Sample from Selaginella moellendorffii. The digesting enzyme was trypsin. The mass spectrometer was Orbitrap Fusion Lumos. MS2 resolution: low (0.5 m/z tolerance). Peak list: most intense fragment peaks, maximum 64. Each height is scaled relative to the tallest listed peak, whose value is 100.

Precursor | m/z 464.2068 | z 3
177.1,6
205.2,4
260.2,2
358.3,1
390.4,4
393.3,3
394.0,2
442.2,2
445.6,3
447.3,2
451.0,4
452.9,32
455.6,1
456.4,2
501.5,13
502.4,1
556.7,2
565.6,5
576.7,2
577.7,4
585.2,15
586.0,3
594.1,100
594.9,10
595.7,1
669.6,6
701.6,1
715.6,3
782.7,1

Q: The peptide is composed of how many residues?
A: Length: 13 residues.

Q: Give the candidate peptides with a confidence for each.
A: GFGQTDAPHGM[Oxidation]EK
Posterior probability: 0.99
Close rivals: n/a

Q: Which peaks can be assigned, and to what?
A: 393.3: y7 2+, 451.0: y8 2+ +D, 501.5: y9 2+ +T, 565.6: y10 2+ +Q, 594.1: y11 2+ +G, 205.2: b2 +GF, 456.4: b9 2+, 447.3: b9-H2O 2+, 177.1: a2, 585.2: y11-H2O 2+ or y11-NH3 2+